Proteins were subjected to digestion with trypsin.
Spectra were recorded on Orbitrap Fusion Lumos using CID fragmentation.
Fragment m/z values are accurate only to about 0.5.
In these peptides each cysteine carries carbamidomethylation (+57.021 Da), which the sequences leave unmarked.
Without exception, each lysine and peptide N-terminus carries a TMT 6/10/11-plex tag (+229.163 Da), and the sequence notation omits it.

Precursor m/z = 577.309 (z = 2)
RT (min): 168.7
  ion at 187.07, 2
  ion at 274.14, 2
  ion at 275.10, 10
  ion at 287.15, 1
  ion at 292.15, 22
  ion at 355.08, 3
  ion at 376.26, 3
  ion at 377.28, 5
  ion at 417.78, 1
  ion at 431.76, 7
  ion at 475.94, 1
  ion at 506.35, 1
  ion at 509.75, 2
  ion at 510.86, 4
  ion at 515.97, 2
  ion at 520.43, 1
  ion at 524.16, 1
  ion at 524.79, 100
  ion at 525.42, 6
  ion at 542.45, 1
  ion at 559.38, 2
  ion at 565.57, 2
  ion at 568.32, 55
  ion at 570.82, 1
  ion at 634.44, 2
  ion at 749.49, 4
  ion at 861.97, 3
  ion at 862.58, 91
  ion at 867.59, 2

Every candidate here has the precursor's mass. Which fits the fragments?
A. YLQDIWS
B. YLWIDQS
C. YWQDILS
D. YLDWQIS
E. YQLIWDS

A fits best. The b and y ions that match come to 6 for A, 1 for B, 0 for C, 1 for D and 2 for E.

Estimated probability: 0.98
Assignments:
y2-NH3 275.10
y2 292.15
b2 506.35
p-H2O++ 568.32
b3 634.44
b4 749.49
b5 862.58